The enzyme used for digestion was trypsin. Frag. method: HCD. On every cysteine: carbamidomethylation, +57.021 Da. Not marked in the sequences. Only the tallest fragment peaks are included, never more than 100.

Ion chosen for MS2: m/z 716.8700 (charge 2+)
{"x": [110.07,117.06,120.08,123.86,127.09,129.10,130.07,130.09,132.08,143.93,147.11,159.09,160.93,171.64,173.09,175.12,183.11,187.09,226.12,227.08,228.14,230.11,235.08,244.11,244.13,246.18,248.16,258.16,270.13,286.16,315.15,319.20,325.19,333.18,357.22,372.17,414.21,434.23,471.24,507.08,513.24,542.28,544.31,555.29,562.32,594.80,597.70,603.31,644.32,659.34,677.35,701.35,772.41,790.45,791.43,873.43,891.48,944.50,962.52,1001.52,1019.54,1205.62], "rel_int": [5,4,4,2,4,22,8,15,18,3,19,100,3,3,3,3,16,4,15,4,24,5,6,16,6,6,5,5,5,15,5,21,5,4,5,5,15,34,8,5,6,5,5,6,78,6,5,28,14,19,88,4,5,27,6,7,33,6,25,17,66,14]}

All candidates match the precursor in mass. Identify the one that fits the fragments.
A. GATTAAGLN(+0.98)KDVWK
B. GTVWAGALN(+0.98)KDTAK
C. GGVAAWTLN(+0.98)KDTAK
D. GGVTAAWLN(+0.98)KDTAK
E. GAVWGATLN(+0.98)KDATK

Option: E; peptide: GAVWGATLN(+0.98)KDATK. The b and y ion matches total 2 for A, 5 for B, 7 for C, 5 for D and 15 for E.

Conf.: 90%
Peak annotations:
mz,ion
129.10,y1-18
130.09,y1-17
147.11,y1
159.09,immonium W
173.09,AT internal
228.14,b3
230.11,GAT internal
244.11,WG internal
244.13,N(+0.98)K internal
248.16,y2
258.16,VW-28 internal
286.16,VW internal
315.15,WGA internal
319.20,y3
357.22,LN(+0.98)K internal
414.21,b4
434.23,y4
471.24,b5
542.28,b6
544.31,y5-18
562.32,y5
594.80,y11-17(2+)
603.31,y11(2+)
659.34,y6-18
677.35,y6
891.48,y8
962.52,y9
1001.52,y10-18
1019.54,y10
1205.62,y11